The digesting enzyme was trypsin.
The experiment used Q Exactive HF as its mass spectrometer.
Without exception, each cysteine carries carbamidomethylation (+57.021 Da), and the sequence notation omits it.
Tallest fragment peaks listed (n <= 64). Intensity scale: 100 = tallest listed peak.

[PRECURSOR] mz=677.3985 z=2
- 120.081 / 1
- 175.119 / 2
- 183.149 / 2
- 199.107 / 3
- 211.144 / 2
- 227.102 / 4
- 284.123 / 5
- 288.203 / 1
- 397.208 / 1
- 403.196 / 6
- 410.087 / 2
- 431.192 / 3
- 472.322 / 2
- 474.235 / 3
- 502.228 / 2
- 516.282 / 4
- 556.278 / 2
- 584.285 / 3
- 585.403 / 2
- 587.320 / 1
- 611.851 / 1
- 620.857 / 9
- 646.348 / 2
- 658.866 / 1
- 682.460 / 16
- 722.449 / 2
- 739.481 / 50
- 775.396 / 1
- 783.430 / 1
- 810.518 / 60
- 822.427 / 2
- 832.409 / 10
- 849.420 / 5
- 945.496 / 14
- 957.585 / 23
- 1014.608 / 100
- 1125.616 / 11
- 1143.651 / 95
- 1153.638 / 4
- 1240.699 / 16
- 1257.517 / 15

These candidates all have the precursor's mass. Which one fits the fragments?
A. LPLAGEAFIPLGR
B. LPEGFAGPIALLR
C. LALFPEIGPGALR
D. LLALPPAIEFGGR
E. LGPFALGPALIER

The answer is B, LPEGFAGPIALLR. The matched b and y ions number 5 for A, 14 for B, 4 for C, 3 for D and 3 for E.

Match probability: 99%
Ions assigned: 1014.608 y10 | 1143.651 y11 | 810.518 y8 | 739.481 y7 | 957.585 y9 | 682.460 y6 | 1240.699 y12 | 620.857 y12^2+ | 284.123 int. PEG | 227.102 int. PE | 431.192 int. PEGF | 199.107 int. PE-CO | 175.119 y1 | 183.149 a2 | 211.144 b2 | 502.228 int. PEGFA | 585.403 y5 | 472.322 y4 | 722.449 y7-NH3 | 611.851 y12-H2O^2+ | 120.081 immonium F | 397.208 b4 | 288.203 y2